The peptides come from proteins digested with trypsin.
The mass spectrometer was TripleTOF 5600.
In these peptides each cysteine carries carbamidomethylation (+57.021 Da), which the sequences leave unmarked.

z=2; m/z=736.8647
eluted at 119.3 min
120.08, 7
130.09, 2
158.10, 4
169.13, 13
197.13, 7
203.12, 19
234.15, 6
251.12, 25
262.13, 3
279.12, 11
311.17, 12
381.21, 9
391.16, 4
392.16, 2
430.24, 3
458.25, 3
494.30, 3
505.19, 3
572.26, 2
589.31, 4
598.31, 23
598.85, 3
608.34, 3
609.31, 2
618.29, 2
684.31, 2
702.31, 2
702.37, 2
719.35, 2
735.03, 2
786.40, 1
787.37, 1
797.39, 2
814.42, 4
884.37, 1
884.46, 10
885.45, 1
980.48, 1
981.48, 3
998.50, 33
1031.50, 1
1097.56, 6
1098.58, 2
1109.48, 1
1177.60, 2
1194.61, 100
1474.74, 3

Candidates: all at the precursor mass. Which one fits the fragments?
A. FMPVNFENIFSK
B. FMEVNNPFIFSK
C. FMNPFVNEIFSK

Best fit: A
A count of matched b and y ions gives 9 for A, 5 for B and 5 for C.

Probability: 98%
Peaks accounted for: imm. F 120.08, internal PV-CO 169.13, internal PV 197.13, y2 234.15, a2 251.12, b2 279.12, internal PVN 311.17, y3 381.21, internal NFE 391.16, y4 494.30, b5-NH3 572.26, y10-NH3(2+) 589.31, y5 608.34, y7 884.46, y8-H2O 980.48, y8-NH3 981.48, y8 998.50, y9 1097.56, y10-NH3 1177.60, y10 1194.61